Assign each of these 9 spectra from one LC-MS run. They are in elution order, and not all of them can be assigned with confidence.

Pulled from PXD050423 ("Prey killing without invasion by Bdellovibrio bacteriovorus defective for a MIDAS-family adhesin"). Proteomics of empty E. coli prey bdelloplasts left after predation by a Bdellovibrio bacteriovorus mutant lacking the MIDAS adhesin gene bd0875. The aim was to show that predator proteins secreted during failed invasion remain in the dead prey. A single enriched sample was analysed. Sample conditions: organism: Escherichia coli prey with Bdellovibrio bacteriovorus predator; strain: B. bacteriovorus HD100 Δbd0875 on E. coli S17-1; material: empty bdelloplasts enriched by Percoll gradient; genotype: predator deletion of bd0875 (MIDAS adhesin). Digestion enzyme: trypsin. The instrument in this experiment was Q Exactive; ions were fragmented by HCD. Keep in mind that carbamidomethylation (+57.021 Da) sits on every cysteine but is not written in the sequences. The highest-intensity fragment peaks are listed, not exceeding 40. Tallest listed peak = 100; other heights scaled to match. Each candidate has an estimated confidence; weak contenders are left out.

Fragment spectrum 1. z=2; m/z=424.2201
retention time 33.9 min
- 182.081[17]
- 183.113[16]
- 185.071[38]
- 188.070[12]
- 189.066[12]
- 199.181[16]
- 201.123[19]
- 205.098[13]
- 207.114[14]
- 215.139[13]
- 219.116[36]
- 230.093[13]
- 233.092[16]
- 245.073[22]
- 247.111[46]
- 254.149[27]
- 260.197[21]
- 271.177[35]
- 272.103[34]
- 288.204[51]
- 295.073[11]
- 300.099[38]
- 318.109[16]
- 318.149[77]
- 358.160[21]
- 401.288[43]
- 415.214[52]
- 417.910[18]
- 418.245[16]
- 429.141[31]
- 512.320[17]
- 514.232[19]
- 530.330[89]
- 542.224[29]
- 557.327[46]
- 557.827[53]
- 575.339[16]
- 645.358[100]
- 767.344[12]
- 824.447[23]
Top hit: MADIEIR
How sure: 35%
Fragment ions: y2 at 288.204, y4 at 530.330, y5 at 645.358, b3 at 318.109, y2-NH3 at 271.177, y4-H2O at 512.320, b2-H2O at 185.071, b3-H2O at 300.099, b5-H2O at 542.224, precursor-H2O++ at 415.214, int. DIE at 358.160

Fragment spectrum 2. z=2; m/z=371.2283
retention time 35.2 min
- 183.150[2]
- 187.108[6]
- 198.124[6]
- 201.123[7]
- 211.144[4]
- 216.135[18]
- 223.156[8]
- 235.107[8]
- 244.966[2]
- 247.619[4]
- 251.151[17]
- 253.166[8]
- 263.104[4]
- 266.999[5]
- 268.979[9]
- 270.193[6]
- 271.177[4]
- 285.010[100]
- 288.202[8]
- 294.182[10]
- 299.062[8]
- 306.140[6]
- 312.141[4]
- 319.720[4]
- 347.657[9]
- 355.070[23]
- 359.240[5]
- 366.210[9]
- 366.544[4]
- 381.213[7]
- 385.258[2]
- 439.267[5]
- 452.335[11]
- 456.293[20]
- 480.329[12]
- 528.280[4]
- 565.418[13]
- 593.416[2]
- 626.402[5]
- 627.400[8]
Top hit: not identified

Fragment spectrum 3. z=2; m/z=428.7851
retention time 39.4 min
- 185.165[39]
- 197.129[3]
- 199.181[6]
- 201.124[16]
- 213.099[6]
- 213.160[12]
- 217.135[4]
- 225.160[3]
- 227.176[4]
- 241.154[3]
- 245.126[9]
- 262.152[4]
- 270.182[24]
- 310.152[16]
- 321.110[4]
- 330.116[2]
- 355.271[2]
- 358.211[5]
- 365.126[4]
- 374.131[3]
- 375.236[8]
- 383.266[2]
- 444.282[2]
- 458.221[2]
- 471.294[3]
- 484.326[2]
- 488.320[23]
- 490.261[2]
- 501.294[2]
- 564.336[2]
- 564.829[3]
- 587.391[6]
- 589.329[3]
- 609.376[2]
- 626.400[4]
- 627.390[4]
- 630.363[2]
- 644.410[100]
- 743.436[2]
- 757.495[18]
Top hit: unidentified

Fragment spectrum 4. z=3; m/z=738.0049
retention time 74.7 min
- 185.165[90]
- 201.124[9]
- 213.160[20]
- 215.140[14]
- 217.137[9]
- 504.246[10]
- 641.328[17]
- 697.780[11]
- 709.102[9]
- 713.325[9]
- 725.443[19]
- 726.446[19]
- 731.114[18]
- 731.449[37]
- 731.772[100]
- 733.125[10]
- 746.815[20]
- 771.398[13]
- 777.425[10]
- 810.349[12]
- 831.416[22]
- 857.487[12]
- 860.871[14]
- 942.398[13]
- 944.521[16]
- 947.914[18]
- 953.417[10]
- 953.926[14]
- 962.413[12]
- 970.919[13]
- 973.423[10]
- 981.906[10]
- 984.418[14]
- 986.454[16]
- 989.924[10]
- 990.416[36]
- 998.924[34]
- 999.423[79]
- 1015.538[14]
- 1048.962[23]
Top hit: not identified

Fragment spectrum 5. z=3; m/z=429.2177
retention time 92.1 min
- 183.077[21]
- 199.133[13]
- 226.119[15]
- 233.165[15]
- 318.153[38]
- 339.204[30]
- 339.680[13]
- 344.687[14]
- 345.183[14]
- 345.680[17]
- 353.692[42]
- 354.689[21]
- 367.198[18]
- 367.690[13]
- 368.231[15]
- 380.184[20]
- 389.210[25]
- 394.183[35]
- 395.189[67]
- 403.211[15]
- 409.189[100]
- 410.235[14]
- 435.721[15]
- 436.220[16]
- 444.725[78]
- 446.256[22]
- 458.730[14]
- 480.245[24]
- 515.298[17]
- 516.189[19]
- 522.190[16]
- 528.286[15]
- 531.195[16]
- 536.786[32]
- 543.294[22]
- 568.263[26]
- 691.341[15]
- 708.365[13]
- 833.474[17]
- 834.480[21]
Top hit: unknown

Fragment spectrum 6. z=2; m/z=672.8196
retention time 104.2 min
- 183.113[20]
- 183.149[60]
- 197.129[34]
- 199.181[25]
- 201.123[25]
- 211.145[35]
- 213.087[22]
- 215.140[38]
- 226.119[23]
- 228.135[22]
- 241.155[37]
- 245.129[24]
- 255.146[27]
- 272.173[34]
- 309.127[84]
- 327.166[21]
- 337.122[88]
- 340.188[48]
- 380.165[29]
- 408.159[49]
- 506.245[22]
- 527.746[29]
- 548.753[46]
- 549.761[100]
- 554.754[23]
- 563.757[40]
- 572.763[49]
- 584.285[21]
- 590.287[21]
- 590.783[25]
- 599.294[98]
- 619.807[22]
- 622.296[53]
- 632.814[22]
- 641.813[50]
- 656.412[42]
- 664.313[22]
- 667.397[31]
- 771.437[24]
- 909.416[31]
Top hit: not identified

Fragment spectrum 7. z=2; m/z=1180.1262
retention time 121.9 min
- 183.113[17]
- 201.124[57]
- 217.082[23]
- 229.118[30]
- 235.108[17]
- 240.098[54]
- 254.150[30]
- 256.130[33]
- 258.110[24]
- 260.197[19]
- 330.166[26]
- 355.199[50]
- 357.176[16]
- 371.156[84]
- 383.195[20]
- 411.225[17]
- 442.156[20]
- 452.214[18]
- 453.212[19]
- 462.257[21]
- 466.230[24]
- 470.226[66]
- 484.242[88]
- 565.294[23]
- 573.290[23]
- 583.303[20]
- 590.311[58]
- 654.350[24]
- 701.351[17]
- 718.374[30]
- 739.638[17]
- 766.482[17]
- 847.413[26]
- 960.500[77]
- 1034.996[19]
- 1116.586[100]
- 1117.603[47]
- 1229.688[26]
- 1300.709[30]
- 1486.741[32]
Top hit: unknown

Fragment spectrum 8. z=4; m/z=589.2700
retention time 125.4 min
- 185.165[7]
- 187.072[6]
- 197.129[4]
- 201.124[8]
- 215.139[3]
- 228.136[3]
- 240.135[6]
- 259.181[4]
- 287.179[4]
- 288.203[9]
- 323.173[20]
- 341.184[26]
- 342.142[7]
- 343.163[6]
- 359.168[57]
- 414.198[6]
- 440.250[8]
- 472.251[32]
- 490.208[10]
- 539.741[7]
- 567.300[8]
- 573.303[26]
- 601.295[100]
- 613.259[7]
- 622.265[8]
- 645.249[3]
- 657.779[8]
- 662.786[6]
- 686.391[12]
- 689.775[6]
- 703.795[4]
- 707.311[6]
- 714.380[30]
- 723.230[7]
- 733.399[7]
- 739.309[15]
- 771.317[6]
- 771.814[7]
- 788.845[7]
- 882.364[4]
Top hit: no peptide assigned

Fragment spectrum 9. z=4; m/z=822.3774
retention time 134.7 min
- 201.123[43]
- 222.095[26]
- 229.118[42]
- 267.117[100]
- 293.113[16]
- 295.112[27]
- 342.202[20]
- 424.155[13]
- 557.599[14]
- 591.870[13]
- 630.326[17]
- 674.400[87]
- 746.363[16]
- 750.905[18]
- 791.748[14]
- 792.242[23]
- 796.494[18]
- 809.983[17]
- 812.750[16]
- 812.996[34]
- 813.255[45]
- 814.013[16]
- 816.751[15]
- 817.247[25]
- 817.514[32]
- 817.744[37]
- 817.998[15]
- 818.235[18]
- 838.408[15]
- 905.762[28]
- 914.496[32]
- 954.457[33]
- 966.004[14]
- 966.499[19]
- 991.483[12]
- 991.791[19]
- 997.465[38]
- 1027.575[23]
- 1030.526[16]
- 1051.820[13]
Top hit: unidentified